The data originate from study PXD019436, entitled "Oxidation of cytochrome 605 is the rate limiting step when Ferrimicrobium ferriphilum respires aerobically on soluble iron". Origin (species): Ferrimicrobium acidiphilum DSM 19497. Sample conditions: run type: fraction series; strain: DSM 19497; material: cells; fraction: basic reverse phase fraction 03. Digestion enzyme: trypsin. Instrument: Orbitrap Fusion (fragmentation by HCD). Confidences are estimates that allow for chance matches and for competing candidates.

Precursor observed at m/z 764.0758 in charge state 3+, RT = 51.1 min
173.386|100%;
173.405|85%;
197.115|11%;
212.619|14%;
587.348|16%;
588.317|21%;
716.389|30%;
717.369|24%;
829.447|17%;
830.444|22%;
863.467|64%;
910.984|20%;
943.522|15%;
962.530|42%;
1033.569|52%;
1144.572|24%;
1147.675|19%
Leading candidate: LAVTSPGGM[+15.9949]TAAAIAVFEELGLR 0.90
Modified residues: oxidation on M9
Molecular formula: C101H168N26O32S
Matched intensity: 40%
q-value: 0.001
From protein: Pyrroline-5-carboxylate reductase (proC, A0A0D8FWI9)
Location: 217-239
Neutral mass: 2289.206 Da
Order not shown by the fragments: L1-A13, E19-R23
What each peak is: 587.348 y5 | 716.389 y6 | 863.467 y7 | 962.530 y8 | 1033.569 y9 | 1144.572 b13